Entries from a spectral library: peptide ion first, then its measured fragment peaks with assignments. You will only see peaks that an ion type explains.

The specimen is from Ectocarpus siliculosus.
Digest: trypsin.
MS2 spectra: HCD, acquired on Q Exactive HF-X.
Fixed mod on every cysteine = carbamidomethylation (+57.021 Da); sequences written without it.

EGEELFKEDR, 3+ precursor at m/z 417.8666
102.055 44 a1
120.081 100 immonium F
159.077 12 a2
169.061 33 b2-H2O
175.119 59 y1
187.071 13 b2
265.632 13 y4-NH3++
274.146 14 y4++
290.146 16 y2
298.105 11 b3-H2O
347.680 40 y5++
404.224 22 y6++
459.737 33 y7-H2O++
468.742 10 y7++
524.260 16 y8-H2O++
547.283 35 y4
694.352 17 y5
Match probability: 99%

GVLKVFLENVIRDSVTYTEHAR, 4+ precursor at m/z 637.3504
175.119 36 y1
242.186 42 a3
307.157 19 y5++
383.215 34 y3
497.344 24 b5
512.257 51 y4
613.305 100 y5
644.405 20 b6
724.366 20 y12++
776.357 62 y6
785.951 24 b14++
830.926 42 y14++
876.994 21 b16-H2O++
877.406 19 y7
895.451 46 y15++
951.988 32 y16++
1025.523 54 y17++
1075.042 22 y18++
Match probability: 99%